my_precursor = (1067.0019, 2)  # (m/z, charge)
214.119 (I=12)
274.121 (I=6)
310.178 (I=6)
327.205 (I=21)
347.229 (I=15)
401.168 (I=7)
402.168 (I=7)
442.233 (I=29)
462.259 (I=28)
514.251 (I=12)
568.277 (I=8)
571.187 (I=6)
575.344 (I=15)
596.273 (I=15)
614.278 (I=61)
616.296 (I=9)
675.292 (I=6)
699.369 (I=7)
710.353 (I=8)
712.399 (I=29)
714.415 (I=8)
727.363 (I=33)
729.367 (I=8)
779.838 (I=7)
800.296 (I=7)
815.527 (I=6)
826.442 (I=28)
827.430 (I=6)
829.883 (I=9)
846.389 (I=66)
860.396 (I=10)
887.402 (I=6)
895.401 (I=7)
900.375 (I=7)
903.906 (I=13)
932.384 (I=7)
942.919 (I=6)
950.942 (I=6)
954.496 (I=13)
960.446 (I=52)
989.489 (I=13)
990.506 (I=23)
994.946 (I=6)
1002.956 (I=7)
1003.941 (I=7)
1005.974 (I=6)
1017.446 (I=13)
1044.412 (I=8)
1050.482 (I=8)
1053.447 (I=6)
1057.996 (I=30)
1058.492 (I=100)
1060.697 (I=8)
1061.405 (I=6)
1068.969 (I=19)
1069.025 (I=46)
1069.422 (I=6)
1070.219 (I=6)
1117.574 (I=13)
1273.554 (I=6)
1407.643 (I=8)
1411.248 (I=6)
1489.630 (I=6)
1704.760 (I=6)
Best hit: none found
Neutral mass: 2131.989 Da

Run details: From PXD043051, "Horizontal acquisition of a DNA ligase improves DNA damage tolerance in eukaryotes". The sample was prepared from Adineta vaga. The sample: material: whole animal soluble protein extract. Protease: trypsin. Acquired on timsTOF Pro.